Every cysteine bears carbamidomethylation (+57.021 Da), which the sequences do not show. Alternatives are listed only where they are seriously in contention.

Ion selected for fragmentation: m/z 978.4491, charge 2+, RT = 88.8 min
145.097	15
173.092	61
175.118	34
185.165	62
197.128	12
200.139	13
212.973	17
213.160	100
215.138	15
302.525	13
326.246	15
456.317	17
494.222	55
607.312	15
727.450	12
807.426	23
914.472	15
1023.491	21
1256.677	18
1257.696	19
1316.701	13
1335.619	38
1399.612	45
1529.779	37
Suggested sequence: TAVDGINDM[+15.9949]SESLLGMMR
ID confidence: 90%
Alternative assignments: nothing close
Elemental formula: C78H134N22O30S3
Theoretical neutral mass: 1954.8798 Da
Mass error: +1.9 ppm
Explained intensity: 39%
Order not shown by the fragments: T1-A2, V3-I6, N7-M9, S10-E11, S12-L13, G15-M17
Peak annotations: 145.10 = a2; 173.09 = b2; 175.12 = y1; 494.22 = y4; 607.31 = y5; 807.43 = y7; 1023.49 = y9; 1399.61 = y12

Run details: Organism of origin: Microbacterium sp. The sample: strain: HG3. For digestion, trypsin was used. Instrument for these spectra: Q Exactive HF.